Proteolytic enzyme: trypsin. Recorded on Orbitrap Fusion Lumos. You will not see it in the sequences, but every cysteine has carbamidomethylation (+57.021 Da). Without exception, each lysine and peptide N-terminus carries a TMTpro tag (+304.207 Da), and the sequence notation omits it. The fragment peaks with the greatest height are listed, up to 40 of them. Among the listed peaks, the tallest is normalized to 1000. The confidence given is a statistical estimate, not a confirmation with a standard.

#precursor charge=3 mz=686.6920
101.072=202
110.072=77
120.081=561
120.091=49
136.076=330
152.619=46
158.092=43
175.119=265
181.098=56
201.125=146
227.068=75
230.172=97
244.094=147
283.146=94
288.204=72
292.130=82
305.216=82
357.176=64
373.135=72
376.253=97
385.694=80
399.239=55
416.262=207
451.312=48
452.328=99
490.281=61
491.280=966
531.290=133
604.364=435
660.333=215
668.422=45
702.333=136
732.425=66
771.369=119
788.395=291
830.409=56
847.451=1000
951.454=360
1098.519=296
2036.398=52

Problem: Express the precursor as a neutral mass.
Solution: M = (m/z − 1.00728) × 3 = 2057.054 Da.

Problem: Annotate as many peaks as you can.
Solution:
  175.119 y1
  288.204 y2
  416.262 y3
  531.290 y4
  660.333 y5
  788.395 y6
  951.454 y7
  1098.519 y8
  376.253 b1
  491.280 b2
  604.364 b3
  732.425 b4
  847.451 b5
  158.092 y1-NH3
  399.239 y3-NH3
  771.369 y6-NH3
  385.694 y6-H2O++
  244.094 int(QD)
  292.130 int(YQ)
  357.176 int(DIQ)
  373.135 int(QED)
  101.072 imm Q
  120.081 imm F
  136.076 imm Y
  305.216 whole tag

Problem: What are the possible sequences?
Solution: ADIQDIFYQEDQIR
Confidence: confident

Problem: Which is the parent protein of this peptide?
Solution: Small ribosomal subunit protein mS23 (Mrps23, Q8VE22), residues 58 to 71.

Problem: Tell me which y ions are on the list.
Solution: y1, y2, y3, y4, y5, y6, y7 and y8.